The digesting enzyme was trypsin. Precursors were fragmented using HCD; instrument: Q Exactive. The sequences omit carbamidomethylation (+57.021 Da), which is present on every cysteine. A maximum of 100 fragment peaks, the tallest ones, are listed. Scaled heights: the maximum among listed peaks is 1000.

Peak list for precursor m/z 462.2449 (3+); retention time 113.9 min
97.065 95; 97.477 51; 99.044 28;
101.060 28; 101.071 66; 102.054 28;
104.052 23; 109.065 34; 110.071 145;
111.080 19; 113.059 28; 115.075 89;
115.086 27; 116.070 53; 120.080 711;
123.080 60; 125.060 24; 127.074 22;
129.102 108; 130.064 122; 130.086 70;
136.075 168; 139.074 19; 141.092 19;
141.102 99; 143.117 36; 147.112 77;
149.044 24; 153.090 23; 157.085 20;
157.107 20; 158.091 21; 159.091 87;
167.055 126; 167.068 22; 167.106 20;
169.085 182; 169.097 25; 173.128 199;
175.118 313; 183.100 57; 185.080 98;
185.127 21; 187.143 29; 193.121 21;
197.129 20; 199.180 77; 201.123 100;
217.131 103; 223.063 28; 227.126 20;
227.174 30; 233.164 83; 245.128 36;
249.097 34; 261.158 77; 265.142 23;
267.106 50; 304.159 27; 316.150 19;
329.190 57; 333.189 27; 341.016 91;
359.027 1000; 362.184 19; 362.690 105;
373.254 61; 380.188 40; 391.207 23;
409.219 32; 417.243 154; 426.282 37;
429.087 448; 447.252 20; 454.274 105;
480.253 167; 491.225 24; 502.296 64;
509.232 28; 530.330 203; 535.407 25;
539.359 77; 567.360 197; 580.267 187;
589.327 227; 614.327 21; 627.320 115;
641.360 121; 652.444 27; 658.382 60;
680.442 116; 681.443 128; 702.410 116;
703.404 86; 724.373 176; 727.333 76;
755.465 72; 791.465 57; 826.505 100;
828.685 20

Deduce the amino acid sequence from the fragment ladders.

The precursor's neutral mass is 1383.713 Da, given m/z 462.2449 and charge 3+.

y fragments, read from the C-terminus, starting with one water and one proton (19.018):
y1 175.118: +156.100 = R
y2 304.159: +129.041 = E
y3 417.243: +113.084 = L/I
y4 530.330: +113.087 = L/I
y5 658.382: +128.052 = Q
MH+ exceeds the last y ion by 726.34, corresponding to a stretch of undetermined residues

Beginning at a proton (1.007), read the b ions from the N-terminus:
b2 267.106: +266.099 = a gap that fits E + H (order open)
b3 380.188: +113.082 = L/I
b4 509.232: +129.044 = E
b5 580.267: +71.035 = A
b6 727.333: +147.066 = F

The steps fix [gap 266.099]LEAFQLLER, where a mass stands for residues that they leave open. Each L may be isoleucine.

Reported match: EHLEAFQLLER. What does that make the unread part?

The gap of 266.099 is EH, calculated 266.102.
The peptide's calculated mass is 1383.715 Da.

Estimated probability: 0.99
Fragment annotation: 175.12 y1 +R, 304.16 y2 +E, 417.24 y3 +L, 530.33 y4 +L, 658.38 y5 +Q, 267.11 b2 +EH, 380.19 b3 +L, 509.23 b4 +E, 580.27 b5 +A, 727.33 b6 +F, 157.11 y1-H2O, 158.09 y1-NH3, 641.36 y5-NH3, 249.10 b2-H2O, 362.18 b3-H2O, 491.23 b4-H2O, 102.05 a1, 502.30 int(FQLL), 101.07 imm Q, 110.07 imm H, 120.08 imm F